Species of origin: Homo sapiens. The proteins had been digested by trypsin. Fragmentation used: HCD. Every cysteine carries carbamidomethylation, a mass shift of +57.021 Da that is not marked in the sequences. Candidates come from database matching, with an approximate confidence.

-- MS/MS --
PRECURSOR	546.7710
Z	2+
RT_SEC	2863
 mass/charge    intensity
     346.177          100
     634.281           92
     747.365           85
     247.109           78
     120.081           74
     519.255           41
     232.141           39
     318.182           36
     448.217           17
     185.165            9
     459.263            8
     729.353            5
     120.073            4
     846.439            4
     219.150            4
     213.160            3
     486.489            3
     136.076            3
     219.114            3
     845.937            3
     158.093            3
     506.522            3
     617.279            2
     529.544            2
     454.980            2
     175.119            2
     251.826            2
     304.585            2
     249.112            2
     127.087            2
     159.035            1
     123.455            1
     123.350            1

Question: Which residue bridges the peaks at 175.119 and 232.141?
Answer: The peaks are 57.022 apart, matching glycine (G) with residue mass 57.021.

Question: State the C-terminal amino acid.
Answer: Arginine, R.

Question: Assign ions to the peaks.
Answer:
175.119,y1
232.141,y2
448.217,y4
519.255,y5
634.281,y6
747.365,y7
846.439,y8
247.109,b2
346.177,b3
459.263,b4
158.093,y1-NH3
729.353,y7-H2O
219.114,a2
318.182,a3
185.165,int VL-CO
213.160,int VL
120.081,imm. F

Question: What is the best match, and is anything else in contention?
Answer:
- [+42.0106]-GFVLDATDGR (secure)

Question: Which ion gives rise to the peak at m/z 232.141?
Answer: The peak at m/z 232.141 comes from y2, that is, the last 2 residues (GR), charge 1+.

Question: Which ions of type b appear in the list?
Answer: b2, b3 and b4.

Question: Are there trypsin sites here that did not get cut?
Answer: None were missed.

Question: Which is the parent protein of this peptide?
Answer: Carboxypeptidase D (CPD, O75976), residues 798 to 807.